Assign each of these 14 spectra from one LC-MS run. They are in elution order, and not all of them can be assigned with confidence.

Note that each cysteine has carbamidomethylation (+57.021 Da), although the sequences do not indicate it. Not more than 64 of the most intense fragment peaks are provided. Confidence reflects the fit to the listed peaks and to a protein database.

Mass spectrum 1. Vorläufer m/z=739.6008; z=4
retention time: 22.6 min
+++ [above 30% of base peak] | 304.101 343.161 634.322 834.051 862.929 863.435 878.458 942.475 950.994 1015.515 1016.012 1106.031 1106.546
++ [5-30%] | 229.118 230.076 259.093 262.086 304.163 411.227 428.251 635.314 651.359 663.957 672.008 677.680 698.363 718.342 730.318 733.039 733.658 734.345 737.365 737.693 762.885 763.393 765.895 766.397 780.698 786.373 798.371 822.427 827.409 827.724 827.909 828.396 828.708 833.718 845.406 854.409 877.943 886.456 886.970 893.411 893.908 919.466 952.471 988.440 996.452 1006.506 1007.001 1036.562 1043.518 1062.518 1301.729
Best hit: LDNICESGN[Deamidated]NIAEEKPQNRPEIEER - weak, 50% or LDNICESGNN[Deamidated]IAEEKPQNRPEIEER - weak, 45%
Measured neutral mass: 2954.374 Da
Fragment annotation (best match):
m/z 229.118: b2
m/z 304.163: y2
m/z 343.161: b3
m/z 634.322: y10(2+)
m/z 698.363: y11(2+)
m/z 737.693: y19(3+)
m/z 762.885: y12(2+)
m/z 763.393: y12(2+) M+1
m/z 780.698: y20(3+)
m/z 827.409: y13(2+)
m/z 827.909: y13(2+) M+1
m/z 834.051: y21(3+)
m/z 854.409: y14-NH3(2+)
m/z 862.929: y14(2+)
m/z 863.435: y14(2+) M+1
m/z 893.411: b16(2+)
m/z 893.908: b16(2+) M+1
m/z 919.466: y15(2+)
m/z 1062.518: y18(2+)
m/z 1106.031: y19(2+)

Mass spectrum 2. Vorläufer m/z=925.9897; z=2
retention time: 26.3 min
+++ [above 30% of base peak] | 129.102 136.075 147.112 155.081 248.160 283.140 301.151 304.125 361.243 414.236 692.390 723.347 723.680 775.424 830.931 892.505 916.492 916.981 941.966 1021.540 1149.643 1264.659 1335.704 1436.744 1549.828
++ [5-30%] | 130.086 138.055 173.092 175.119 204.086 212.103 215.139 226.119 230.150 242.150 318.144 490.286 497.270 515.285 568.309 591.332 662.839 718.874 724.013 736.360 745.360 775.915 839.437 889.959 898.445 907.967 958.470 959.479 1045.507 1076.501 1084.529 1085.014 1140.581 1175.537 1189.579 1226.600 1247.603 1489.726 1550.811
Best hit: ATQLTADKESLTTELTK isolated at M+1 - very strong, 99%
Monoisotopic mass: 1848.9680 Da; Matched intensity: 71%; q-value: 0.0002; Measured neutral mass: 1849.965 Da (M+1 peak); Order not fixed by the main ion series: none
Fragment annotation:
m/z 129.102: y1-H2O
m/z 130.086: y1-NH3
m/z 147.112: y1
m/z 155.081: b2-H2O
m/z 173.092: b2
m/z 215.139: int. LT
m/z 230.150: y2-H2O
m/z 242.150: int. QL
m/z 248.160: y2
m/z 283.140: b3-H2O
m/z 301.151: b3
m/z 361.243: y3
m/z 414.236: b4
m/z 490.286: y4
m/z 497.270: b5-H2O
m/z 515.285: b5
m/z 568.309: b6-H2O
m/z 591.332: y5
m/z 692.390: y6
m/z 718.874: y13(2+)
m/z 736.360: b14-H2O(2+)
m/z 745.360: b14(2+)
m/z 775.424: y14(2+)
m/z 830.931: y15-NH3(2+)
m/z 839.437: y15(2+)
m/z 889.959: y16(2+)
m/z 892.505: y8
m/z 916.492: p-H2O(2+)
m/z 916.981: p-NH3(2+)
m/z 958.470: b9
m/z 959.479: b9 M+1
m/z 1021.540: y9
m/z 1045.507: b10
m/z 1140.581: b11-H2O
m/z 1149.643: y10
m/z 1264.659: y11
m/z 1335.704: y12
m/z 1436.744: y13
m/z 1489.726: b14
m/z 1549.828: y14

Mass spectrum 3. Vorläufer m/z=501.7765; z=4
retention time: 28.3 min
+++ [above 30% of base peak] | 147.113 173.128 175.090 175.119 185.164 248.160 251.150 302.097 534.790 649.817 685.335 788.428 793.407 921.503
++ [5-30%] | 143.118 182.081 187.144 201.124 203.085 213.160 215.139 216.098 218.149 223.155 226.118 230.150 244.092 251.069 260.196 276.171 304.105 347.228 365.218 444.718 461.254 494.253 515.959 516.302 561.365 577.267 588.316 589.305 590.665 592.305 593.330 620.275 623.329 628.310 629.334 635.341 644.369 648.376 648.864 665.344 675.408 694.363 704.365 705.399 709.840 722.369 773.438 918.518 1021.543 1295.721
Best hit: TNEIHIYTLDKNTLVTK isolated at M+1 - very strong, 99%
Monoisotopic mass: 2002.0735 Da; Matched intensity: 22%; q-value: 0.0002; Measured neutral mass: 2003.077 Da (M+1 peak); Order not fixed by the main ion series: T1-N2, E3-I4, H5-I6, Y7-T8, D10-K11, T13-L14
Fragment annotation:
m/z 147.113: y1
m/z 216.098: b2
m/z 230.150: y2-H2O
m/z 248.160: y2
m/z 347.228: y3
m/z 515.959: y13(3+)
m/z 516.302: y9(2+)
m/z 561.365: y5
m/z 577.267: b5-H2O
m/z 675.408: y6
m/z 773.438: y13(2+)
m/z 918.518: y8
m/z 1295.721: y11

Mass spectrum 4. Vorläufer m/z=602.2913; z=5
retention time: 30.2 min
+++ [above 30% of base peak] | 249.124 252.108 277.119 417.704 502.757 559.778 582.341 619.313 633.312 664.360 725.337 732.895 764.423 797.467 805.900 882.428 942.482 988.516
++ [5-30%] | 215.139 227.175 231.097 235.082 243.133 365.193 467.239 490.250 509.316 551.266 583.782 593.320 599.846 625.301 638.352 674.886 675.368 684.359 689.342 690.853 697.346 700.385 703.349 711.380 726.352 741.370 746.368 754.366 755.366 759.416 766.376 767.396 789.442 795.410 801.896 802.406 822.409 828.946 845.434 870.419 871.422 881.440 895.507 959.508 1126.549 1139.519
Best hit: NHIFGQHVANFMTELKEQDEEAYKK isolated at M+1 - very strong, 99%
Monoisotopic mass: 3005.4342 Da; Matched intensity: 38%; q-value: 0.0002; Measured neutral mass: 3006.420 Da (M+1 peak); Order not fixed by the main ion series: N1-H2, F4-Q6, E17-Q18, A22-K25
Fragment annotation:
m/z 235.082: b2-NH3
m/z 252.108: b2
m/z 365.193: b3
m/z 417.704: b7(2+)
m/z 467.239: b8(2+)
m/z 502.757: b9(2+)
m/z 509.316: y4
m/z 551.266: b5-H2O
m/z 559.778: b10(2+)
m/z 625.301: y10-H2O(2+)
m/z 633.312: b11(2+)
m/z 638.352: y5
m/z 690.853: y11(2+)
m/z 697.346: b6
m/z 746.368: y12-H2O(2+)
m/z 755.366: y12(2+)
m/z 767.396: y6
m/z 805.900: y13(2+)
m/z 870.419: b15(2+)
m/z 871.422: y14(2+)
m/z 882.428: y7
m/z 1139.519: y9

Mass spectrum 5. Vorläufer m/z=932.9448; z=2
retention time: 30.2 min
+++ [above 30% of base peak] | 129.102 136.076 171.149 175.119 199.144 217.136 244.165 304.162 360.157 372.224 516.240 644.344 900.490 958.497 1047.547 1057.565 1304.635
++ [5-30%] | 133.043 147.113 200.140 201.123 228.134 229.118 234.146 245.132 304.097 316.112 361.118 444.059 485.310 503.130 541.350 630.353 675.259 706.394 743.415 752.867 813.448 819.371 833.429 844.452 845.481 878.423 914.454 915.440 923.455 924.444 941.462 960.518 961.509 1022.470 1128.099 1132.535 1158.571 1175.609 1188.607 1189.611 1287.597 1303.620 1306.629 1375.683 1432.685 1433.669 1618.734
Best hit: MLDAEDMVNTVKPDER isolated at M+2 - very strong, 99%
Monoisotopic mass: 1861.8550 Da; Matched intensity: 42%; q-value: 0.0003; Measured neutral mass: 1863.875 Da (M+2 peak); Order not fixed by the main ion series: M1-L2, P13-D14
Fragment annotation:
m/z 175.119: y1
m/z 217.136: a2
m/z 245.132: b2
m/z 304.162: y2
m/z 316.112: int. DAE
m/z 360.157: b3
m/z 516.240: y4
m/z 644.344: y5
m/z 675.259: b6
m/z 743.415: y6
m/z 844.452: y7
m/z 941.462: y8-NH3
m/z 958.497: y8
m/z 1057.565: y9
m/z 1188.607: y10
m/z 1189.611: y10 M+1
m/z 1303.620: y11
m/z 1304.635: y11 M+1
m/z 1432.685: y12
m/z 1618.734: y14

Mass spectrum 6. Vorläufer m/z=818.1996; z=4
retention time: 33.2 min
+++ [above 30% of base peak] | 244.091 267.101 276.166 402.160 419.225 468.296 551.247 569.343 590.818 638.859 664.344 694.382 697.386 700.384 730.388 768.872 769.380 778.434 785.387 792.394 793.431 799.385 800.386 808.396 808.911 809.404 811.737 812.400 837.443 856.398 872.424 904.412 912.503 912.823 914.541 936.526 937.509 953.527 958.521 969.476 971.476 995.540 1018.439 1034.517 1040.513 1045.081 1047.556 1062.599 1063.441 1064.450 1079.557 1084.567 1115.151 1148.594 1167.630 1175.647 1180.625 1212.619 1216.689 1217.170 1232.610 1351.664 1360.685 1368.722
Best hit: VPSLHYGTNAPLLHVRPHVPFVHMTPPVR isolated at M+1 - strong, 90%
Monoisotopic mass: 3267.7604 Da; Matched intensity: 30%; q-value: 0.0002; Measured neutral mass: 3268.769 Da (M+1 peak); Order not fixed by the main ion series: V1-H5, Y6-N9, P11-L13, H14-H18, P20-F21, P26-R29
Fragment annotation:
m/z 276.166: y5-H2O(2+)
m/z 419.225: y7(2+)
m/z 468.296: y4
m/z 569.343: y5
m/z 590.818: y10(2+)
m/z 700.384: y6
m/z 778.434: b21(3+)
m/z 837.443: y7
m/z 912.503: y24(3+)
m/z 936.526: y8
m/z 953.527: y16(2+)
m/z 969.476: b9
m/z 995.540: b18(2+)
m/z 1040.513: b10
m/z 1045.081: b19(2+)
m/z 1115.151: y19(2+)
m/z 1180.625: y10
m/z 1216.689: b22(2+)

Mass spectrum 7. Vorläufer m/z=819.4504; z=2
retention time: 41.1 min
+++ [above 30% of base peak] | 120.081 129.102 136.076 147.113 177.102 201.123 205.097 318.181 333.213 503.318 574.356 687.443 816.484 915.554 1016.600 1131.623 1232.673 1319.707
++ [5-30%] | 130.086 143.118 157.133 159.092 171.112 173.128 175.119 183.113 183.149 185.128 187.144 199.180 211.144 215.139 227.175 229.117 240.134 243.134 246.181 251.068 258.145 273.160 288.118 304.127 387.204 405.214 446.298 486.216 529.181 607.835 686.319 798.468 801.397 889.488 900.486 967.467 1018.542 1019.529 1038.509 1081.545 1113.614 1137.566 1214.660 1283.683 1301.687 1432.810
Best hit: GFLSTDTVEIAGLSVK isolated at M+1 - very strong, 99%
Monoisotopic mass: 1635.8720 Da; Matched intensity: 77%; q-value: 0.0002; Measured neutral mass: 1636.886 Da (M+1 peak); Order not fixed by the main ion series: G1-F2
Fragment annotation:
m/z 120.081: imm(F)
m/z 129.102: y1-H2O
m/z 130.086: y1-NH3
m/z 143.118: int. GL-CO
m/z 147.113: y1
m/z 157.133: int. IA-CO
m/z 171.112: int. GL
m/z 173.128: int. LS-CO
m/z 177.102: a2
m/z 183.113: int. LS-H2O
m/z 185.128: int. IA
m/z 201.123: int. LS
m/z 205.097: b2
m/z 215.139: int. EI-CO
m/z 229.117: int. VE
m/z 240.134: int. GLS-H2O
m/z 243.134: int. EI
m/z 246.181: y2
m/z 258.145: int. GLS
m/z 318.181: b3
m/z 333.213: y3
m/z 387.204: b4-H2O
m/z 405.214: b4
m/z 446.298: y4
m/z 503.318: y5
m/z 574.356: y6
m/z 607.835: y12-H2O(2+)
m/z 687.443: y7
m/z 798.468: y8-H2O
m/z 816.484: y8
m/z 915.554: y9
m/z 1016.600: y10
m/z 1113.614: y11-H2O
m/z 1131.623: y11
m/z 1214.660: y12-H2O
m/z 1232.673: y12
m/z 1301.687: y13-H2O
m/z 1319.707: y13

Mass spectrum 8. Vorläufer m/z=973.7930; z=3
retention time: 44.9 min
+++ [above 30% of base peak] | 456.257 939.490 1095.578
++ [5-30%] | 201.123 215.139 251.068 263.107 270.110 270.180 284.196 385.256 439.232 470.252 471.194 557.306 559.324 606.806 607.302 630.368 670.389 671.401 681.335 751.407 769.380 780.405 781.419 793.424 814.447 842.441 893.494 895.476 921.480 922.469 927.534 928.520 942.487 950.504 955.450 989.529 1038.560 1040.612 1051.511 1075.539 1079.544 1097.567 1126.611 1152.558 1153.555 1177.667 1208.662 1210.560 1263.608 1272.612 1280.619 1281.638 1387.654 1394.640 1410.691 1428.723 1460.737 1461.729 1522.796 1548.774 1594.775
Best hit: GVLACLDGYM[Oxidation]N[Deamidated]IALEQTEEYANGQLK isolated at M+2 - weak, 45% or GVLACLDGYM[Oxidation]NIALEQTEEYANGQLK isolated at M+3 - weak, 40% or GVLACLDGYM[Oxidation]NIALEQ[Deamidated]TEEYANGQLK isolated at M+2 - very weak, 10%
Measured neutral mass: 2918.357 Da (M+2 peak)
Fragment annotation (best match):
m/z 270.180: b3
m/z 559.324: y5
m/z 793.424: y7
m/z 922.469: y8
m/z 1051.511: y9
m/z 1152.558: y10
m/z 1153.555: y10 M+1
m/z 1280.619: y11

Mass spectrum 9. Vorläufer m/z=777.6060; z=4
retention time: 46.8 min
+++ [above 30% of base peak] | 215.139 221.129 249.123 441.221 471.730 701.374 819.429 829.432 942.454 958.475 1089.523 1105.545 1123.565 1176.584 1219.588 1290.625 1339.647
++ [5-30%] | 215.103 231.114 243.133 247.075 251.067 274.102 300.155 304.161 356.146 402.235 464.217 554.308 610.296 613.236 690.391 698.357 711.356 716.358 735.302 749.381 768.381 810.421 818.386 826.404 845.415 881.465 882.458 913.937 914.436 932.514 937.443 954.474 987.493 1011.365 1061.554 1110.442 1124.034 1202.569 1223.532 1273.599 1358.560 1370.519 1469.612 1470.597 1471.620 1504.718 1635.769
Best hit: FTVDCTHPVEDGIMDVANFEQFLHER isolated at M+1 - very strong, 99%
Monoisotopic mass: 3105.3961 Da; Matched intensity: 37%; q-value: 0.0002; Measured neutral mass: 3106.395 Da (M+1 peak); Order not fixed by the main ion series: F1-T2, V3-G12, D15-V16, E25-R26
Fragment annotation:
m/z 221.129: a2
m/z 231.114: b2-H2O
m/z 249.123: b2
m/z 304.161: y2
m/z 441.221: y3
m/z 554.308: y4
m/z 610.296: y9(2+)
m/z 701.374: y5
m/z 818.386: y13(2+)
m/z 829.432: y6
m/z 958.475: y7
m/z 1105.545: y8
m/z 1202.569: y9-NH3
m/z 1219.588: y9
m/z 1273.599: y10-NH3
m/z 1290.625: y10
m/z 1358.560: b12
m/z 1504.718: y12
m/z 1635.769: y13

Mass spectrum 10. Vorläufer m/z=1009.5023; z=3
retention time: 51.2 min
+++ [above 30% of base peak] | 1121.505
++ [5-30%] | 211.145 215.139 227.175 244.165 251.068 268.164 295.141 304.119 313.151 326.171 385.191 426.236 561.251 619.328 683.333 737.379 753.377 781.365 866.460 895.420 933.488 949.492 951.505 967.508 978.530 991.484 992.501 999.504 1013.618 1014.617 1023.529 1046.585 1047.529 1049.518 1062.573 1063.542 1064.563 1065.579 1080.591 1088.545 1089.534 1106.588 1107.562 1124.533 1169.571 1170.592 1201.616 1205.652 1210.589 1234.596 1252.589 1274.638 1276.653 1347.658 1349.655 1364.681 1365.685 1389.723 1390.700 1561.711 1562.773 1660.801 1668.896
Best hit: HAM[Oxidation]NVLALTLPGMVSTYYGEEIGMLNGK isolated at M+1 - strong, 85%
Monoisotopic mass: 3024.4759 Da; Matched intensity: 19%; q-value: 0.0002; Measured neutral mass: 3025.485 Da (M+1 peak); Order not fixed by the main ion series: H1-A7, P11-M13, S15-Y17, G19-I22, G23-K28
Fragment annotation:
m/z 385.191: int. PGMV
m/z 619.328: y6
m/z 753.377: b7
m/z 781.365: y14(2+)
m/z 866.460: b8
m/z 949.492: b9-H2O
m/z 967.508: b9
m/z 1047.529: y10
m/z 1062.573: b10-H2O
m/z 1080.591: b10
m/z 1210.589: y11
m/z 1561.711: y14
m/z 1660.801: y15

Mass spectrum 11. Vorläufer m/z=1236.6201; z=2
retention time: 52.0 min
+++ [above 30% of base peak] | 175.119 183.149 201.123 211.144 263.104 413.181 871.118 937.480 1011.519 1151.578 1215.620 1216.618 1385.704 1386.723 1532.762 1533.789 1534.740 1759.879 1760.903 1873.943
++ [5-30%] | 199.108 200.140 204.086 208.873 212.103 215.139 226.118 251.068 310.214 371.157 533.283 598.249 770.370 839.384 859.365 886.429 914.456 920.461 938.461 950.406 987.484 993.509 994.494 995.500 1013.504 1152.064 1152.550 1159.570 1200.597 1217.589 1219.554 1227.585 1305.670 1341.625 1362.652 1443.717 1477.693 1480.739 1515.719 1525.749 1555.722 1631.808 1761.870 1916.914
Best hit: NPVDGDIGAVFGLGFPPFHGGPFR isolated at M+2 - very strong, 99%
Monoisotopic mass: 2469.2230 Da; Matched intensity: 26%; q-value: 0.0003; Measured neutral mass: 2471.226 Da (M+2 peak); Order not fixed by the main ion series: N1-P2, V3-G5, G8-A9, G12-L13, G14-F15, P17-H19, G20-F23
Fragment annotation:
m/z 175.119: y1
m/z 212.103: b2
m/z 533.283: y5
m/z 598.249: b6
m/z 839.384: b9
m/z 914.456: y8
m/z 920.461: b10-H2O
m/z 938.461: b10
m/z 994.494: y19(2+)
m/z 1011.519: y9
m/z 1215.620: y11
m/z 1216.618: y11 M+1
m/z 1385.704: y13
m/z 1532.762: y14
m/z 1759.879: y17

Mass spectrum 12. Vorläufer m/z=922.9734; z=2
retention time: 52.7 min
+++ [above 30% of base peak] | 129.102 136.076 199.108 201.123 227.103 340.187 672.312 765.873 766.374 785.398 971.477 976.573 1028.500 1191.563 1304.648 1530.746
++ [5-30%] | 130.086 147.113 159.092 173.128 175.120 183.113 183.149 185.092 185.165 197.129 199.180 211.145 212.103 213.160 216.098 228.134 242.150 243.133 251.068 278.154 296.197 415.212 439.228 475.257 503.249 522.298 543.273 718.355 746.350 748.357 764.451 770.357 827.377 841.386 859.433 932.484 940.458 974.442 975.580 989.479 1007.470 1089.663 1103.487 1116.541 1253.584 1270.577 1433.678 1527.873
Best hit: ISIPELYGWIEQHMK isolated at M+1 - very strong, 99%
Monoisotopic mass: 1842.9338 Da; Matched intensity: 68%; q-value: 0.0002; Measured neutral mass: 1843.932 Da (M+1 peak); Order not fixed by the main ion series: I1-S2
Fragment annotation:
m/z 129.102: y1-H2O
m/z 130.086: y1-NH3
m/z 136.076: imm(Y)
m/z 147.113: y1
m/z 159.092: imm(W)
m/z 173.128: a2
m/z 183.113: b2-H2O
m/z 183.149: int. IP-CO
m/z 199.108: int. PE-CO
m/z 201.123: b2
m/z 211.145: int. IP
m/z 227.103: int. PE
m/z 243.133: int. EL
m/z 278.154: y2
m/z 296.197: b3-H2O
m/z 340.187: int. IPE
m/z 415.212: y3
m/z 503.249: int. PELY
m/z 522.298: b5-H2O
m/z 543.273: y4
m/z 672.312: y5
m/z 746.350: int. PELYGW
m/z 765.873: y12(2+)
m/z 766.374: y12(2+) M+1
m/z 785.398: y6
m/z 971.477: y7
m/z 1028.500: y8
m/z 1191.563: y9
m/z 1304.648: y10
m/z 1433.678: y11
m/z 1530.746: y12

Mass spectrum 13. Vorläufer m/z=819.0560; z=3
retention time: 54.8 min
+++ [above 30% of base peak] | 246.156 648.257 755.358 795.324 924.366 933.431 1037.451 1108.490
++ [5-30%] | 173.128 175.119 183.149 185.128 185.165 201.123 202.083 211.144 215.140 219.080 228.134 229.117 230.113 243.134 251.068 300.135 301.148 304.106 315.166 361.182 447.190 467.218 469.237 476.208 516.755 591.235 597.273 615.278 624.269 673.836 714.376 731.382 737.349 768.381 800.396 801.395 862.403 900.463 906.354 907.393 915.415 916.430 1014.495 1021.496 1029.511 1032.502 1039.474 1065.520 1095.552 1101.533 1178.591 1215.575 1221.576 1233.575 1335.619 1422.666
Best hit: MSVESVTQAVSNLALEFGDDDAR isolated at M+1 - very strong, 99%
Monoisotopic mass: 2453.1380 Da; Matched intensity: 70%; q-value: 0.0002; Measured neutral mass: 2454.146 Da (M+1 peak); Order not fixed by the main ion series: M1-S2, V3-E4, S5-Q8
Fragment annotation:
m/z 173.128: int. VT-CO
m/z 175.119: y1
m/z 185.128: int. LA
m/z 201.123: int. VT
m/z 202.083: int. SN
m/z 215.140: int. LE-CO
m/z 219.080: b2
m/z 228.134: int. NL
m/z 229.117: int. VE
m/z 230.113: int. TQ
m/z 243.134: int. LE
m/z 246.156: y2
m/z 300.135: b3-H2O
m/z 301.148: int. TQA
m/z 315.166: int. SNL
m/z 361.182: y3
m/z 447.190: b4
m/z 476.208: y4
m/z 591.235: y5
m/z 615.278: b6-H2O
m/z 648.257: y6
m/z 795.324: y7
m/z 862.403: b8
m/z 906.354: y8-H2O
m/z 915.415: b9-H2O
m/z 924.366: y8
m/z 933.431: b9
m/z 1014.495: b10-H2O
m/z 1032.502: b10
m/z 1037.451: y9
m/z 1101.533: b11-H2O
m/z 1108.490: y10
m/z 1215.575: b12-H2O
m/z 1221.576: y11
m/z 1233.575: b12
m/z 1335.619: y12

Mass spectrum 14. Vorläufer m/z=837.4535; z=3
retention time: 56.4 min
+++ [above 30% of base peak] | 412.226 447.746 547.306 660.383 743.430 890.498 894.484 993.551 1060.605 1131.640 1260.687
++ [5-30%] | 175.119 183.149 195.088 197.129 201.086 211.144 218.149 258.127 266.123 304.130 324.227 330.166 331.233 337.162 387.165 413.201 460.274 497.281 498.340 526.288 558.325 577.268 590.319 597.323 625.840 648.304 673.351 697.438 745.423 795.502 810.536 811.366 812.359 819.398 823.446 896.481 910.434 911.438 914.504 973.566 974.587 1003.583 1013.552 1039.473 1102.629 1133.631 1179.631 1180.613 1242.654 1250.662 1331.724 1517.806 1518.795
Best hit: unknown
Measured neutral mass: 2509.339 Da

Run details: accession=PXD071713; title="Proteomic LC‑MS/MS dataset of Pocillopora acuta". Sample: Pocillopora acuta. Digestion protease: trypsin. Instrument and fragmentation method: Q Exactive HF, HCD.